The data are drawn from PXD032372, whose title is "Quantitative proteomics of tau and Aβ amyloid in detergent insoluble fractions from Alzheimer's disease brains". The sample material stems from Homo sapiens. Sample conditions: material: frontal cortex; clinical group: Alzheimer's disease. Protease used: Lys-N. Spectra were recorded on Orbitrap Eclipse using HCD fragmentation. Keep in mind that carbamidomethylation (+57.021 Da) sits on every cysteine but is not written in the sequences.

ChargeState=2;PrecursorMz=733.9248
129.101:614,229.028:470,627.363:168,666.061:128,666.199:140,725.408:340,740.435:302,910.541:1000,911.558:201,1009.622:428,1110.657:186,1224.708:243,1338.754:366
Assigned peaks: 627.363 -> y5; 740.435 -> y6 +I; 910.541 -> y8 +GL; 1009.622 -> y9 +V; 1110.657 -> y10 +T; 1224.708 -> y11 +N; 1338.754 -> y12 +N; 725.408 -> precursor-NH3(2+)
Potential peptides:
- KNNTVGLIQLNRP (high)
Elemental formula: C63H111N21O19 | Explained intensity: 66% | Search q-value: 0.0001 | Protein match: Enoyl-CoA hydratase, mitochondrial (ECHS1, P30084) | Position in protein: 43-55 | Taxon: Homo sapiens | Neutral mass: 1465.835 Da